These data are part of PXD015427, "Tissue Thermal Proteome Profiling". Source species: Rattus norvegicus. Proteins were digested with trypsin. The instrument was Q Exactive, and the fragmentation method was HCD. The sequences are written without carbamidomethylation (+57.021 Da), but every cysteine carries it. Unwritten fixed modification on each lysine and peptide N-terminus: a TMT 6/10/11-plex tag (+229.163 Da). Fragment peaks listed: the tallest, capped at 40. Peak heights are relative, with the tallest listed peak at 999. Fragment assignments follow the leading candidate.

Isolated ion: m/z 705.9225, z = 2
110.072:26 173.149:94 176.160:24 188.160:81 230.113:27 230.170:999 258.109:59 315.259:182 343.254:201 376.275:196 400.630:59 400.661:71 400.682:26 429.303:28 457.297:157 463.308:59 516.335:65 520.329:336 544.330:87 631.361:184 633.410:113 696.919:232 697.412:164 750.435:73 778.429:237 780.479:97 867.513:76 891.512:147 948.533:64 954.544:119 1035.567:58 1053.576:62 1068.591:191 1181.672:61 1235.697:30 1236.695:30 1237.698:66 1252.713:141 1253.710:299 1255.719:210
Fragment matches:
  230.170 intact tag
  315.259 a1+
  343.254 b1+
  376.275 y1+
  429.303 a2+
  457.297 b2+
  463.308 y2+
  516.335 a3+
  520.329 y3+
  544.330 b3+
  631.361 b4+
  633.410 y4+
  696.919 precursor-H2O++
  697.412 precursor-NH3++
  750.435 a5+
  778.429 b5+
  780.479 y5+
  867.513 y6+
  891.512 b6+
  948.533 b7+
  954.544 y7+
  1035.567 b8+
  1068.591 y8+
Call: LNSSFIGSK, probability 99%
Modifications: only the fixed ones
Molecular formula: C58[13C]8H109N13[15N]2O18
Intensity explained: 75%
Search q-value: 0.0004
Source protein: Lipoyl amidotransferase LIPT1, mitochondrial (Lipt1, A0A8I5ZRJ8)
Measured neutral mass: 1409.830 Da